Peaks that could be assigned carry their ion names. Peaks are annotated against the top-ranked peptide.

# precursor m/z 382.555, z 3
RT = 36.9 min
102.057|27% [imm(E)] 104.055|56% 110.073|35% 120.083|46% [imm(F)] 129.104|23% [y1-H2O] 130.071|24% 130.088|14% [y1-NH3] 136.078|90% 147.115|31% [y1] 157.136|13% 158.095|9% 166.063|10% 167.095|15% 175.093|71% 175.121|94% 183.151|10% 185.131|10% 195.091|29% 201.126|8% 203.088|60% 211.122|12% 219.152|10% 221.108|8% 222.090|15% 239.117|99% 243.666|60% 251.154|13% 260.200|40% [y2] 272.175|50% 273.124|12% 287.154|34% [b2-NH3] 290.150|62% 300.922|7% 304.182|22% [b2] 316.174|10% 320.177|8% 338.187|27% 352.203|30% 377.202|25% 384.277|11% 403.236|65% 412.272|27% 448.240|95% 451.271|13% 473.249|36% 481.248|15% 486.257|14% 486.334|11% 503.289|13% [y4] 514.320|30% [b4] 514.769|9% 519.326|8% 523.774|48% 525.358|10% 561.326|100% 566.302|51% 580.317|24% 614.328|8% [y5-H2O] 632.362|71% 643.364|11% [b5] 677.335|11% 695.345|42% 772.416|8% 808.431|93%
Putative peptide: FRPLEQDIK
Posterior probability: 0.90
Intensity explained: 15%
Cleavages seen: 5 of 8
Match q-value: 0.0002
Protein match: Anaerobic ribonucleoside-triphosphate reductase (nrdD, A0A291BWD3)
Organism: Brochothrix thermosphacta
Observed mass: 1144.643 Da
Order taken from the database: F1-R2, P3-L4, Q6-D7
Probably co-isolated: VTHLEYLDR/3 at m/z 382.54, with y1 175.121; b2 201.126; y2 290.150; b3 338.187; y3 403.236; b4 451.271; y4 566.302; b5 580.317; y5 695.345; y6 808.431

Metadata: Sample conditions: material: bacterial cells; medium: meat simulation medium; time: exponential growth phase. Protease: trypsin. How were the spectra acquired? On Q Exactive HF-X, using HCD.